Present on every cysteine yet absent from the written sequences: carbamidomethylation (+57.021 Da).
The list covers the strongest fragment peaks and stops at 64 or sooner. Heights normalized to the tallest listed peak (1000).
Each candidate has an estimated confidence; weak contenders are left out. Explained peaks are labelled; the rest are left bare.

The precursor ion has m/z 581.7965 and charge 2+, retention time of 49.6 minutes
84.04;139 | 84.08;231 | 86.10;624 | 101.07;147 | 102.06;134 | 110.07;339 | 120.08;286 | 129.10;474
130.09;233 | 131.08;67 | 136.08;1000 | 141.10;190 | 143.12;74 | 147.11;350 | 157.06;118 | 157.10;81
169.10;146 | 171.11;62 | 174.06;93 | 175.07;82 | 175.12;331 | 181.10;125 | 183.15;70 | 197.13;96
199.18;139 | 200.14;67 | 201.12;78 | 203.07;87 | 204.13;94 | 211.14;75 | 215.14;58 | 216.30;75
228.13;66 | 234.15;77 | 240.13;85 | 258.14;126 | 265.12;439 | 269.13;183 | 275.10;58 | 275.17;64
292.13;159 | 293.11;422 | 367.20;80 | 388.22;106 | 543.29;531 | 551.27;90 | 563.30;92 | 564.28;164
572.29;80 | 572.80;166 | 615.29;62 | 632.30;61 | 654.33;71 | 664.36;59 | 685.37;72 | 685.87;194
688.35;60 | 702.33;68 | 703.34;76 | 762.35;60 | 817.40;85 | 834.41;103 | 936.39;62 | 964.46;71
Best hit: unassigned
Measured neutral mass: 1161.578 Da

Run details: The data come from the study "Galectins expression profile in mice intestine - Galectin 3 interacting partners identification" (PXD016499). Derived from Mus musculus. Experimental condition: strain: C57BL/6; material: jejunum enterocytes. Peptides were produced with trypsin as the protease. Spectra were acquired by HCD fragmentation.